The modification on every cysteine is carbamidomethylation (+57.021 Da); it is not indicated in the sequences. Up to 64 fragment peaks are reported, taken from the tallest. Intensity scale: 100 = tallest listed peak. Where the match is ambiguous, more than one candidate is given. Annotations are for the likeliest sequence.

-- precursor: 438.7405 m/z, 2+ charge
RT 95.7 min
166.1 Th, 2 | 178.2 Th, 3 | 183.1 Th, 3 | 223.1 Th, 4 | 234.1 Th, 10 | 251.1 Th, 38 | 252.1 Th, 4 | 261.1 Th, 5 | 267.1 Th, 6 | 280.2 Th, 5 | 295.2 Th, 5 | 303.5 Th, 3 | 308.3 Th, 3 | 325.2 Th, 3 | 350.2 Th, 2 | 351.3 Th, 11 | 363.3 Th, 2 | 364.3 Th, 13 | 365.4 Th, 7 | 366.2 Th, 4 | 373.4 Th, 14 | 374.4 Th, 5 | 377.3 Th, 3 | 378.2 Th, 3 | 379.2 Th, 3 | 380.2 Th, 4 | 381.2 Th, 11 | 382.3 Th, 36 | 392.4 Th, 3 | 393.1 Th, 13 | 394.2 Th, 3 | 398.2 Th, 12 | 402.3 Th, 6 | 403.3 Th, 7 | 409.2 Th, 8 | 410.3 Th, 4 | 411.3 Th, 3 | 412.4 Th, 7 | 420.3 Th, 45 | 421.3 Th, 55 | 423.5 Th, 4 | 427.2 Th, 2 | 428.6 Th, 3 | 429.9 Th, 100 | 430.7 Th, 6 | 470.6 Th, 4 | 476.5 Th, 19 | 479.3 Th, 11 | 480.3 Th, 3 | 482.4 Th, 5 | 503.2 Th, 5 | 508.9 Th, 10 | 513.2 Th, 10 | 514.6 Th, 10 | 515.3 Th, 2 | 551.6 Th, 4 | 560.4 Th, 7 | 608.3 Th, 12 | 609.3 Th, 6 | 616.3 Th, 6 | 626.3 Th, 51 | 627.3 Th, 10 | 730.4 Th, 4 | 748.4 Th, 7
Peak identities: y2+ +NK at 261.1 | y3+ +H at 398.2 | y4+ +D at 513.2 | y5+ +I at 626.3 | y6++ +H at 382.3 | b2+ +LH at 251.1 | b3+ +I at 364.3 | b4+ +D at 479.3 | b5+ +H at 616.3 | b6+ +N at 730.4 | y3-H2O+ at 380.2 | y3-NH3+ at 381.2 | y5-H2O+ at 608.3 | y6-H2O++ at 373.4 | b2-NH3+ at 234.1 | a2+ at 223.1 | precursor-H2O++ at 429.9 | b4+ isotope at 480.3 | y5+ isotope at 627.3
Peptide call: LHIDHNK (tentative, 50%) or LHLDHNK (tentative, 50%)
The sequence fits with Ile and with Leu.

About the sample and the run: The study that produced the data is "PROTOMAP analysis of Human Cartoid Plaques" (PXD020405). The sample originates from Homo sapiens. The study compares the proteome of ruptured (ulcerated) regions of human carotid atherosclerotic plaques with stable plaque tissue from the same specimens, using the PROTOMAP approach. Sample conditions: material: carotid atherosclerotic plaque tissue; clinical group: carotid atherosclerosis; method: SDS-PAGE in-gel tryptic digest, label-free LC-MS/MS; fraction: gel band 1. Cleavage enzyme: trypsin. Fragmentation used: CID. Fragment masses are of low resolution, good to about 0.5 m/z.